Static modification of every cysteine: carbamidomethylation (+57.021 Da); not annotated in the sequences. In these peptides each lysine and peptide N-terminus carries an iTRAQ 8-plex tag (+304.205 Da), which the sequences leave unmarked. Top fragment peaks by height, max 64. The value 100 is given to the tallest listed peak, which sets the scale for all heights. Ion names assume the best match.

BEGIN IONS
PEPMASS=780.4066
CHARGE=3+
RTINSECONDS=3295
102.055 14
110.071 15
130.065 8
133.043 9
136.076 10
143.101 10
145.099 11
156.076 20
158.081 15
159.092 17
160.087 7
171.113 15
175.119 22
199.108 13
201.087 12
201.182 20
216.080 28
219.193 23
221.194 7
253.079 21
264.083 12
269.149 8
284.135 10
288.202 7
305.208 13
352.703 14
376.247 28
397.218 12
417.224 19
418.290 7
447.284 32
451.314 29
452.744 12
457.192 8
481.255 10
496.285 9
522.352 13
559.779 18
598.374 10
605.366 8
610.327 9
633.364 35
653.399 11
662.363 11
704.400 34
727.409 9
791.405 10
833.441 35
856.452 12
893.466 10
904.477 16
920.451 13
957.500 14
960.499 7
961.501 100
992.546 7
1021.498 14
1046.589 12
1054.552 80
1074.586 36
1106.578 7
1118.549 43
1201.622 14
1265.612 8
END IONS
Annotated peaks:
| m/z | ion |
|---|---|
| 175.12 | y_1 +R |
| 288.20 | y_2 +L |
| 662.36 | y_5 +LM(+15.99)N |
| 791.41 | y_6 +E |
| 920.45 | y_7 +E |
| 1021.50 | y_8 +T |
| 1118.55 | y_9 +P |
| 559.78 | y_9(2+) |
| 1265.61 | y_10 +F |
| 376.25 | b_1 +A |
| 447.28 | b_2 +A |
| 633.36 | b_3 +W |
| 704.40 | b_4 +A |
| 833.44 | b_5 +E |
| 904.48 | b_6 +A |
| 961.50 | b_7 +G |
| 1074.59 | b_8 +L |
| 727.41 | y_6-64 |
| 856.45 | y_7-64 |
| 957.50 | y_8-64 |
| 1054.55 | y_9-64 |
| 1201.62 | y_10-64 |
| 605.37 | a_3 |
| 1046.59 | a_8 |
| 171.11 | GL internal |
| 199.11 | PT internal |
| 201.09 | AE internal |
| 457.19 | PTEE internal |
| 102.06 | immonium E |
| 159.09 | immonium W |
Likeliest peptide: AAWAEAGLFPTEELM(+15.99)NLR
Confidence in the match: near certain
Other contenders: nothing close
Theoretical neutral mass: 2338.1934 Da
Precursor error: +1.9 ppm
Bond coverage: 15 of 17
From protein: transketolase (C7M84_021151, A0A423SA92)
Organism: Penaeus vannamei
Cleavage: one end was not made by the enzyme
Stretches of unproven order: L14-N16

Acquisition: The biological material was derived from Penaeus vannamei. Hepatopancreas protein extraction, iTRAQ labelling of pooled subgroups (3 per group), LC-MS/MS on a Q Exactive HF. Enzymatic digestion was performed using trypsin. The instrument used was Q Exactive HF.